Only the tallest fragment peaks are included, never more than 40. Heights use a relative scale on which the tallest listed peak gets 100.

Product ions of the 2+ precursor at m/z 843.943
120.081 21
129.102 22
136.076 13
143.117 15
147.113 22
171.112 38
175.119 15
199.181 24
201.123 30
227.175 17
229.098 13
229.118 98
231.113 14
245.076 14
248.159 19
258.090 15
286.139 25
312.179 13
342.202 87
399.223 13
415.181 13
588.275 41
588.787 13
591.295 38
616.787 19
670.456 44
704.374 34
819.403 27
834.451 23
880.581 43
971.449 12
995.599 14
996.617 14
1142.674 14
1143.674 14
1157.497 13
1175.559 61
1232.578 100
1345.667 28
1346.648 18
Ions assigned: 1232.578: y11, 229.118: b2, 342.202: b3, 1175.559: y10, 588.275: y10++, 591.295: y5, 171.112: int. LG, 704.374: y6, 201.123: a2, 1345.667: y12, 819.403: y7, 199.181: int. LL-CO, 616.787: y11++, 227.175: int. LL, 258.090: int. PC[Carbamidomethyl], 143.117: int. LG-CO, 175.119: y1
Ranking:
1. DLLLGPC[Carbamidomethyl]VDLPMTSR	probable
Modifications: carbamidomethylation on C7 | Calculated mass: 1685.8481 Da | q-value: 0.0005 | Source protein: Rho guanine nucleotide exchange factor 2 (Arhgef2, Q60875) | Taxon: Mus musculus | Precursor neutral mass: 1685.871 Da | Stretches of unproven order: D1-L2, P6-V8, P11-S14

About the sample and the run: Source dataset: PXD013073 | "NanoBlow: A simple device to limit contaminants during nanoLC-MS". Organism(s): Mus musculus. The study tests a simple gas-curtain device (NanoBlow) that keeps contaminant ions out of the mass spectrometer inlet during nanoLC-MS. A mouse brain tryptic digest was injected repeatedly at two peptide loads to follow contaminant build-up and peptide identifications over many injections. The proteins were cleaved with trypsin. Instrument: Q Exactive, HCD.